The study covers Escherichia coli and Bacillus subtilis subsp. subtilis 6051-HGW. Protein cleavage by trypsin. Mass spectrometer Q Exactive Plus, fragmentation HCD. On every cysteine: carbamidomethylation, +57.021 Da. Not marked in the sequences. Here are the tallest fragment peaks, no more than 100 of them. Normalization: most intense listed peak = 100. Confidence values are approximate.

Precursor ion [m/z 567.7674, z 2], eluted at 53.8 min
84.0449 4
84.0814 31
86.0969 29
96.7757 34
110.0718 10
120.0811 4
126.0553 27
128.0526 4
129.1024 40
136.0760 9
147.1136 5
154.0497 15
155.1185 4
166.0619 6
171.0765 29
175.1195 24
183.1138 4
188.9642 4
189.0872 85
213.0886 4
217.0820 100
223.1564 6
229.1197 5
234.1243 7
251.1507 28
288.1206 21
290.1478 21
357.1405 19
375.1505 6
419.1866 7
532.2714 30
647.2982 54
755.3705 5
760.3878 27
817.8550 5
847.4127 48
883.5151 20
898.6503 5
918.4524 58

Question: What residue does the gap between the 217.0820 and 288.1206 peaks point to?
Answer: The difference is 71.0386, which corresponds to alanine (A), residue mass 71.0371.

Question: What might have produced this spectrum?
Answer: SEASIDLEDR
Posterior probability: 99%

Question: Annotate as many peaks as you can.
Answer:
immonium E-H2O 84.0449
immonium L/I 86.0969
y1 175.1195
a2 189.0872
b2 217.0820
internal ID 229.1197
b3 288.1206
y2 290.1478
b4-H2O 357.1405
b4 375.1505
y3 419.1866
y4 532.2714
y5 647.2982
y6 760.3878
y7 847.4127
y8 918.4524

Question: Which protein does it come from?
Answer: D-alanine aminotransferase (dat, O07597, Bacillus subtilis), residues 13 to 22.

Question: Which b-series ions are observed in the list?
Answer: b2, b3 and b4.

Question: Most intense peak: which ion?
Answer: m/z 217.0820 is due to b2, that is, the first 2 residues (SE), charge 1+.